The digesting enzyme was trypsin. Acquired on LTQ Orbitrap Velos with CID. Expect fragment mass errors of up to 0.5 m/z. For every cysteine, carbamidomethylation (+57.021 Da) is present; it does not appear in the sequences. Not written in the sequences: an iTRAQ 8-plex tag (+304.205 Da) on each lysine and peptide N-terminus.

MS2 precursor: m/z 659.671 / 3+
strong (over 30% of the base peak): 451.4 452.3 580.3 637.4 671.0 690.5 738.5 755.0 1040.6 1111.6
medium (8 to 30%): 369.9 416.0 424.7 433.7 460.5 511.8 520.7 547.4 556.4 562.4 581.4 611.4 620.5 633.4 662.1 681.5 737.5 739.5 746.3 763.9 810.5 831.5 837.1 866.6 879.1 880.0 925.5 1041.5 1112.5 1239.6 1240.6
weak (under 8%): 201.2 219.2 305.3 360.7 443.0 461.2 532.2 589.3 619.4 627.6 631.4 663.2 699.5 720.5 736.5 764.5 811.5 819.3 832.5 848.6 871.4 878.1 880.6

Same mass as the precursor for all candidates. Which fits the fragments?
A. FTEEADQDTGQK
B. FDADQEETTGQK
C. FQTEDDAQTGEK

It is C, FQTEDDAQTGEK.

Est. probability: 99%
Assignments: 369.9 -> y4++ | 451.4 -> y1 | 460.5 -> y6-H2O++ | 511.8 -> b6-H2O++ | 520.7 -> b6++ | 547.4 -> b7-H2O++ | 556.4 -> b7++ | 562.4 -> b2-H2O or y2-H2O | 580.3 -> b2 or y2 | 611.4 -> b8-H2O++ | 619.4 -> y3-H2O | 620.5 -> b8++ | 637.4 -> y3 | 662.1 -> b9-H2O++ | 671.0 -> b9++ | 681.5 -> b3 | 690.5 -> b10-H2O++ or y10-H2O++ | 720.5 -> y4-H2O | 738.5 -> y4 | 739.5 -> y4 13C | 755.0 -> b11-H2O++ | 810.5 -> b4 | 811.5 -> b4 13C | 848.6 -> y5-H2O | 866.6 -> y5 | 925.5 -> b5 | 1040.6 -> b6 | 1041.5 -> b6 13C | 1111.6 -> b7 | 1112.5 -> b7 13C | 1239.6 -> b8 | 1240.6 -> b8 13C